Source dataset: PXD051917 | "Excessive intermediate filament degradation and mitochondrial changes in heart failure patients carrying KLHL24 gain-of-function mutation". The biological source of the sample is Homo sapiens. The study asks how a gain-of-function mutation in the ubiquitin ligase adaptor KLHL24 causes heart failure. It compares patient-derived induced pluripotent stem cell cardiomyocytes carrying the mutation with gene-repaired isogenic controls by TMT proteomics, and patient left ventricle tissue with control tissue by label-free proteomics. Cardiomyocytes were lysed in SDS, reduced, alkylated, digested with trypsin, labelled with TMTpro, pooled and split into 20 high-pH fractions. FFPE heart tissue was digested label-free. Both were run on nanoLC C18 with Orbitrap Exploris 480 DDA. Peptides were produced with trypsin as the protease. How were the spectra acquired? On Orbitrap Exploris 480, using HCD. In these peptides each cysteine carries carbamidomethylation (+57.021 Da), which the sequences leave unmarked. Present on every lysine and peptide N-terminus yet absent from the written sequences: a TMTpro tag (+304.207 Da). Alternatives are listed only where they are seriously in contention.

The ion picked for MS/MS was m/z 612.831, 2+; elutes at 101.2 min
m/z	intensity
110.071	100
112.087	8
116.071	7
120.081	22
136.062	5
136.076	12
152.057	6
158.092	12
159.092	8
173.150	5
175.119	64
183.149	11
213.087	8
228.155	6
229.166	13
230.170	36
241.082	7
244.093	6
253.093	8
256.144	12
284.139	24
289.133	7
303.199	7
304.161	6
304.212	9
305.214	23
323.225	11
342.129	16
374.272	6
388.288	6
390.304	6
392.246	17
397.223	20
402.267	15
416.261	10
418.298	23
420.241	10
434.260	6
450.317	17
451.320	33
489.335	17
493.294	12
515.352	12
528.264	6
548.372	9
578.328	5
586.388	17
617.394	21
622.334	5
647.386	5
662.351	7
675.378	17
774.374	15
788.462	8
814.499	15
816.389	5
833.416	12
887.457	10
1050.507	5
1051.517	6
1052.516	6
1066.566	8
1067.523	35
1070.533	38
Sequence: SPWLMMR, probability 0.90
Mods: only the fixed ones
Share of listed intensity explained: 20%
Bond coverage: 4 of 6
Taxon: Homo sapiens
Neutral mass: 1223.647 Da
Order taken from the database: P2-W3
What each peak is: 112.087 immonium R-NH3, 158.092 y1-NH3, 159.092 immonium W, 175.119 y1, 289.133 y2-NH3, 305.214 intact tag, 392.246 b1, 647.386 a3, 675.378 b3, 788.462 b4, 816.389 y6-NH3, 833.416 y6